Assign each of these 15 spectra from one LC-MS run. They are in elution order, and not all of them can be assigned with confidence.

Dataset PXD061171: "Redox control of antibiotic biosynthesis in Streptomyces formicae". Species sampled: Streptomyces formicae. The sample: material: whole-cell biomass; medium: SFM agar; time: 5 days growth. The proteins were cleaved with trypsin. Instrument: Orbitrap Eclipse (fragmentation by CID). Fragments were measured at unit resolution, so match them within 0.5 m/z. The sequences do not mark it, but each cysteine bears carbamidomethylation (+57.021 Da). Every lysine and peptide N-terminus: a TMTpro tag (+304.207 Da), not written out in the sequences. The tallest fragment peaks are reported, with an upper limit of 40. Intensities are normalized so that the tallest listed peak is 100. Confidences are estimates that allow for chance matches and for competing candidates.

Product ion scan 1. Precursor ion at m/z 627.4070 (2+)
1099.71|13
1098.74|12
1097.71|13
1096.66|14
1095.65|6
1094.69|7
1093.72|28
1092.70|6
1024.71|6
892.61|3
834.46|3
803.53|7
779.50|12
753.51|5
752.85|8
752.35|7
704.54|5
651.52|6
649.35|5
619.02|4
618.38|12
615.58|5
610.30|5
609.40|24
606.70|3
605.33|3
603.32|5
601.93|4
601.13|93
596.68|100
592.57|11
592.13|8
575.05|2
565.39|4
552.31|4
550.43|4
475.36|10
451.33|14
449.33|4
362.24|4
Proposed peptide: GIGATVK
Confidence: favoured, 70%
Other contenders: none found
Labelled peaks: 451.33 y1, 550.43 y2, 651.52 y3, 779.50 y5, 892.61 y6, 362.24 b1, 475.36 b2, 603.32 b4, 803.53 b6, 618.38 p-18^2

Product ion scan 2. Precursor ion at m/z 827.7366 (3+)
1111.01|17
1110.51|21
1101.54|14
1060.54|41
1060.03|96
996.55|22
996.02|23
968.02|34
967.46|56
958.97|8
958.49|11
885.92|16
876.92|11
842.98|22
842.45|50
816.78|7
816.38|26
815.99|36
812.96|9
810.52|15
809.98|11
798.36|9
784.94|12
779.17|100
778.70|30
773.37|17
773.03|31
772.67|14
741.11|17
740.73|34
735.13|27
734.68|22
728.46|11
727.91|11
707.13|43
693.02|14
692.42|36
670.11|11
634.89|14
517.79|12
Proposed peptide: LYVPTRPHDAGGDSYGQTNE
Confidence: secure, 99%
Other contenders: none found
Modified residues: only the fixed ones; Protein match: Pyrrolo-quinoline quinone repeat domain-containing protein (KY5_3345c, A0A291QA52)
Labelled peaks: 798.36 y7, 634.89 b8^2, 692.42 b9^2, 727.91 b10^2, 784.94 b12^2, 842.45 b13^2, 885.92 b14^2, 967.46 b15^2, 996.02 b16^2, 1060.03 b17^2, 707.13 b17^3, 1110.51 b18^2, 740.73 b18^3, 876.92 b14-18^2, 958.49 b15-18^2, 1101.54 b18-18^2, 517.79 b6^2 or b12-18^3

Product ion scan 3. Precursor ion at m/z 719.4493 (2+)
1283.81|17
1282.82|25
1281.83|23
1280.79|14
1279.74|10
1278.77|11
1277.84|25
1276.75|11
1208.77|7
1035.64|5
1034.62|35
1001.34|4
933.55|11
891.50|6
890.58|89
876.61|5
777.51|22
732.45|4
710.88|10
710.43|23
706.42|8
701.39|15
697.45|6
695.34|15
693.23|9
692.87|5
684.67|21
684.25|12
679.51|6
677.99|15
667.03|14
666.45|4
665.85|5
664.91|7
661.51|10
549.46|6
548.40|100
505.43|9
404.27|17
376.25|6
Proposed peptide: VTGGSALPK
Confidence: secure, 99%
Other contenders: none found
Modified residues: only the fixed ones; Protein match: Chaperone protein DnaK (dnaK, A0A291QK95)
Labelled peaks: 548.40 y2, 661.51 y3, 732.45 y4, 876.61 y6, 933.55 y7, 1034.62 y8, 404.27 b1, 505.43 b2, 706.42 b5, 777.51 b6, 890.58 b7, 376.25 a1, 710.43 p-18^2, 549.46 y2 M+1, 891.50 b7 M+1, 1035.64 y8 M+1

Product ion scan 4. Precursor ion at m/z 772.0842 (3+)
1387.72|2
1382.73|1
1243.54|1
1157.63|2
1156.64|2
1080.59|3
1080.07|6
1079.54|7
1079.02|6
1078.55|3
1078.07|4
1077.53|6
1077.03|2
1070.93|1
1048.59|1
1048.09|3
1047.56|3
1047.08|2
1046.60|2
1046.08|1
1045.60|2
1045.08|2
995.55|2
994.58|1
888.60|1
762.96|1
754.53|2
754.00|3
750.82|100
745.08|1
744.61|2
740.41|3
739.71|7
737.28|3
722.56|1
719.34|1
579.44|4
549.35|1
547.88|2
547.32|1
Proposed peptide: unassigned

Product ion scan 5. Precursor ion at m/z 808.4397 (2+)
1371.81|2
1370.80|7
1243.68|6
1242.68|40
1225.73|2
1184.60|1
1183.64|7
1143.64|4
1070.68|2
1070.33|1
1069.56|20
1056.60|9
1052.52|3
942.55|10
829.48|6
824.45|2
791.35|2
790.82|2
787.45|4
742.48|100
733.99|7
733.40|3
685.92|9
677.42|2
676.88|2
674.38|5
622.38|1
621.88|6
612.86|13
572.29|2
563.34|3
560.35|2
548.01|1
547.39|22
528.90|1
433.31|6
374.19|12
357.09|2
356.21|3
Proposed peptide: QNPGQLNSVQLN
Confidence: secure, 99%
Other contenders: none found
Modified residues: only the fixed ones; Protein match: Uncharacterized protein (KY5_6403c, A0A291QI82)
Labelled peaks: 374.19 y3, 560.35 y5, 674.38 y6, 787.45 y7, 1069.56 y10, 1183.64 y11, 433.31 b1, 547.39 b2, 829.48 b5, 942.55 b6, 1056.60 b7, 1143.64 b8, 1242.68 b9, 1370.80 b10, 356.21 y3-18, 1052.52 y10-17, 1184.60 y11 M+1, 1243.68 b9 M+1, 1371.81 b10 M+1

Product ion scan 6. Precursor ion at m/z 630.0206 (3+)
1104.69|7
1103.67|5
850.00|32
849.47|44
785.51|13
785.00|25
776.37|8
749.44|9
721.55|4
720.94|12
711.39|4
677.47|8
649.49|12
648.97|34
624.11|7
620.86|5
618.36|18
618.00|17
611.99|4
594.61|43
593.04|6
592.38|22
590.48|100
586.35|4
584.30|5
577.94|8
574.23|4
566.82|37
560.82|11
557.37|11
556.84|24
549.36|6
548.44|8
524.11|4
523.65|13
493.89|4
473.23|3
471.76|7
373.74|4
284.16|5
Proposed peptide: RVGEPVAVALGSGAEAT
Confidence: secure, 99%
Other contenders: none found
Modified residues: only the fixed ones; Protein match: Electron transfer flavoprotein, alpha subunit (KY5_0896c, A0A291Q368)
Labelled peaks: 592.38 y7, 776.37 y9, 373.74 b4^2, 556.84 b8^2, 648.97 b10^2, 677.47 b11^2, 720.94 b12^2, 749.44 b13^2, 785.00 b14^2, 849.47 b15^2

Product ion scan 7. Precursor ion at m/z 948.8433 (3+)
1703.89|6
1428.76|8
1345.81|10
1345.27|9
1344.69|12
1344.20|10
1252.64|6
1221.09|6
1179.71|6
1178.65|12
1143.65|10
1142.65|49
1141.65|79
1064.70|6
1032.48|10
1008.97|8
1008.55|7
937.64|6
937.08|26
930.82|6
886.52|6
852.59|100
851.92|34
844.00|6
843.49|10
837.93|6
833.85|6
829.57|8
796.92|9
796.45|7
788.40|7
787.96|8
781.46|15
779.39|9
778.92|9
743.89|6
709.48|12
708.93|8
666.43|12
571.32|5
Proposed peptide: VYVDAVINHTSAQPGTGYGGTK as its M+1 isotope
Confidence: uncertain, 60%
Other contenders: VYVDAVINHTSAQ(+0.98)PGTGYGGTK, outside chance, 15%; VYVDAVIN(+0.98)HTSAQPGTGYGGTK, outside chance, 10%
Protein match: Alpha-amylase (KY5_2222, A0A291Q620)
Labelled peaks, assuming the first: 829.57 y5, 886.52 y6, 1141.65 y9, 571.32 y9^2, 1032.48 y18^2, 781.46 b4, 852.59 b5, 1064.70 b7, 1178.65 b8, 708.93 b10^2, 787.96 b12^2, 851.92 b13^2, 1252.64 y10-17, 778.92 b12-18^2, 666.43 y4 or b3, 1142.65 y9 M+1, 1179.71 b8 M+1

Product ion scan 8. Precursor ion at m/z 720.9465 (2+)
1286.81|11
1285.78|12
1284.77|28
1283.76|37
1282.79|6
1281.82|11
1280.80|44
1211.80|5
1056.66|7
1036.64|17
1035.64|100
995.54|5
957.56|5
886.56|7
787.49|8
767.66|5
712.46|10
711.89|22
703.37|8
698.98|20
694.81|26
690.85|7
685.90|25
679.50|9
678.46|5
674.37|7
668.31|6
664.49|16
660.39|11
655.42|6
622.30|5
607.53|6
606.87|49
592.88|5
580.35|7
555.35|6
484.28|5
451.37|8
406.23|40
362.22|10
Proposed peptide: TPGNIVAVRPL
Confidence: secure, 99%
Other contenders: none found
Modified residues: only the fixed ones; Protein match: Cell shape-determining protein MreB (mreB, A0A291Q8E6)
Labelled peaks: 484.28 y4, 555.35 y5, 767.66 y7, 1035.64 y10, 406.23 b1, 674.37 b4, 787.49 b5, 886.56 b6, 957.56 b7, 1056.66 b8, 606.87 b9^2, 655.42 b10^2, 711.89 p-18^2, 1036.64 y10 M+1

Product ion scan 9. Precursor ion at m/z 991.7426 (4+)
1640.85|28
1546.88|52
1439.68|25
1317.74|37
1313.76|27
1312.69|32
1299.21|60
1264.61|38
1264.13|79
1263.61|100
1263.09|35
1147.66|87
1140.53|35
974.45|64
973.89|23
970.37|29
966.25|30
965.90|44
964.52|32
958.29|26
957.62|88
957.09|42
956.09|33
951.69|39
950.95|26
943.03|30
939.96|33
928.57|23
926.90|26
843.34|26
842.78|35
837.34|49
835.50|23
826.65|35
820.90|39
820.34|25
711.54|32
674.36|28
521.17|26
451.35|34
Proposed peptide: DSGDYGAAVDIAPDGTVAAGTSSWYGPDVHIYK
Confidence: uncertain, 60%
Other contenders: none found
Labelled peaks: 451.35 y1, 957.62 y14^2, 1263.61 y21^2, 842.78 y21^3, 970.37 b7, 521.17 b8^2, 1140.53 b9, 1439.68 b12

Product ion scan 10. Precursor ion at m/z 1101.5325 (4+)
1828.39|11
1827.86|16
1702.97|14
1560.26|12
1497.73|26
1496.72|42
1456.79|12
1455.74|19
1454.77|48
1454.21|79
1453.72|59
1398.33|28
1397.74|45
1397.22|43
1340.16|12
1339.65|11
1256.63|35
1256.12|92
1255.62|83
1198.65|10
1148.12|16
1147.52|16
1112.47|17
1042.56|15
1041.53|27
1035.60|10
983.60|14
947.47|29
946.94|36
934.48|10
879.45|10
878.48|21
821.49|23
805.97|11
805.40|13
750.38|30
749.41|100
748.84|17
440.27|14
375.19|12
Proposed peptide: AICGDLTSAFDFSGKDTDPADLPDTAAYEPPDHQR as its M+1 isotope
Confidence: probable, 90%
Other contenders: none found
Modified residues: only the fixed ones; Protein match: phospholipase C (KY5_7016, A0A291QKM9)
Labelled peaks: 440.27 y3, 749.41 y6, 375.19 y6^2, 878.48 y7, 1041.53 y8, 1496.72 y13, 748.84 y13^2, 805.40 y14^2, 946.94 y17^2, 821.49 b5, 1035.60 b7, 1147.52 b16^2, 1256.12 b18^2, 1340.16 b20^2, 1397.22 b21^2, 1454.21 b22^2, 1560.26 b24^2, 1827.86 b29^2, 934.48 b6 or y23^3, 1112.47 y9 or y20^2, 750.38 y6 M+1, 879.45 y7 M+1, 1042.56 y8 M+1, 1497.73 y13 M+1

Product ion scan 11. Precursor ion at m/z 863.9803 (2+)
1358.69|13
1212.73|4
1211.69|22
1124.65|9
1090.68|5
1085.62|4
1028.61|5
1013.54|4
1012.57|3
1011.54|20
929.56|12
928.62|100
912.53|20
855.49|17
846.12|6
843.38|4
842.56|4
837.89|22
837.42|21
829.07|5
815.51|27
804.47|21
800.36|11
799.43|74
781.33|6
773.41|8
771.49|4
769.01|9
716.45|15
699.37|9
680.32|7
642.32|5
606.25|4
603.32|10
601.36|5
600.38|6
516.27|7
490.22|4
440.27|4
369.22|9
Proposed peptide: SPNIVLPDAPDLAT
Confidence: probable, 90%
Other contenders: none found
Modified residues: only the fixed ones; Protein match: Aldehyde dehydrogenase (KY5_2591, A0A291Q7D2)
Labelled peaks: 516.27 y5, 799.43 y8, 912.53 y9, 1011.54 y10, 1124.65 y11, 603.32 b3, 716.45 b4, 815.51 b5, 928.62 b6, 1211.69 b9, 781.33 y8-18, 699.37 b4-17, 800.36 y8 M+1, 929.56 b6 M+1, 1012.57 y10 M+1, 1212.73 b9 M+1

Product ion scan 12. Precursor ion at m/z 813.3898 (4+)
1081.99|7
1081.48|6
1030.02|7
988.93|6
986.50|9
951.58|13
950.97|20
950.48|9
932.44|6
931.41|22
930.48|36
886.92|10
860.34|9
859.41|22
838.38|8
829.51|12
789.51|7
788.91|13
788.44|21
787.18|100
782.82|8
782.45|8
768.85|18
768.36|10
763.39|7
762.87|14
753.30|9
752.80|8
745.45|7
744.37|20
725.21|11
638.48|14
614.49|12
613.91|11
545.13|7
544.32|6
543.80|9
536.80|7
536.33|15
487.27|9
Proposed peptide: DGVIEASLWNWGN(+0.98)GACATIADPNSAAER
Confidence: probable, 85%
Other contenders: none found
Modified residues: deamidation on N13; Protein match: Secreted protein (KY5_7565, A0A291QM91)
Labelled peaks: 744.37 y7, 859.41 y8, 930.48 y9, 838.38 y17^2, 1081.48 y20^2, 829.51 y17-18^2, 745.45 y7 M+1, 860.34 y8 M+1

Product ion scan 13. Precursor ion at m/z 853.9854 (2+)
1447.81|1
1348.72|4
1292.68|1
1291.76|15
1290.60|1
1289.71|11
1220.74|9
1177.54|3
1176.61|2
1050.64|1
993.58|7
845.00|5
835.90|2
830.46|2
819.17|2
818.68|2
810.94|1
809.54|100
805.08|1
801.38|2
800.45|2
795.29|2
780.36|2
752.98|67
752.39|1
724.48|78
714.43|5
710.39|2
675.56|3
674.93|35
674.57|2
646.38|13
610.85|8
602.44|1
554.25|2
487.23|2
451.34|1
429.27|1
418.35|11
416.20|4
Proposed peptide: LPSDLYGGLAGVGLA
Confidence: probable, 90%
Other contenders: none found
Modified residues: only the fixed ones; Protein match: non-specific serine/threonine protein kinase (KY5_2389c, A0A291Q7F2)
Labelled peaks: 416.20 y5, 487.23 y6, 714.43 y9, 1289.71 y14, 418.35 b1, 602.44 b3, 830.46 b5, 993.58 b6, 1050.64 b7, 1220.74 b9, 1291.76 b10, 1348.72 b11, 1447.81 b12, 845.00 p-18^2, 1290.60 y14 M+1, 1292.68 b10 M+1

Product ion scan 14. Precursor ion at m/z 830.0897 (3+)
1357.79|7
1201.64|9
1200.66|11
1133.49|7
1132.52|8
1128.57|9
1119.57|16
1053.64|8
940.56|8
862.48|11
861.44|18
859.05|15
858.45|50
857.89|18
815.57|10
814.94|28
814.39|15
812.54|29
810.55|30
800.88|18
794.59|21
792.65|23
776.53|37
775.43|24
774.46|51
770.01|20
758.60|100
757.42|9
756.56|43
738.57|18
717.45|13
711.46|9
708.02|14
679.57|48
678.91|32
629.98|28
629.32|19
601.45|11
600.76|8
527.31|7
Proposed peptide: ETYLELFGVGDVSGPDGTLGSA
Confidence: probable, 90%
Other contenders: none found
Modified residues: only the fixed ones; Protein match: Uncharacterized protein (KY5_5092c, A0A291QE77)
Labelled peaks: 717.45 y8, 774.46 y9, 861.44 y10, 1132.52 y13, 940.56 b5, 1053.64 b6, 527.31 b6^2, 1200.66 b7, 678.91 b9^2, 814.39 b12^2, 857.89 b13^2, 1128.57 b19^2, 775.43 y9 M+1, 862.48 y10 M+1, 1133.49 y13 M+1, 1201.64 b7 M+1

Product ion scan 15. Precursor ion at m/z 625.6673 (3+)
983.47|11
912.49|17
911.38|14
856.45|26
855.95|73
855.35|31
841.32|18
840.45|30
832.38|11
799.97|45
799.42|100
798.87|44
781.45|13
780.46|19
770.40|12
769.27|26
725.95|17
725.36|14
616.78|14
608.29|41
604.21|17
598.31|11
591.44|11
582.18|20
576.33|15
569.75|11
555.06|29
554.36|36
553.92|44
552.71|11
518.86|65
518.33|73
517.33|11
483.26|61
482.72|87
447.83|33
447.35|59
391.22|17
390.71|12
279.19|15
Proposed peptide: FNTLLAAADDLM(+15.99)LF
Confidence: probable, 90%
Other contenders: none found
Modified residues: oxidation on M12
Labelled peaks: 279.19 y2, 769.27 y6, 840.45 y7, 911.38 y8, 780.46 b4, 518.33 b7^2, 553.92 b8^2, 725.36 b11^2, 798.87 b12^2, 855.95 b13^2, 770.40 y6 M+1, 841.32 y7 M+1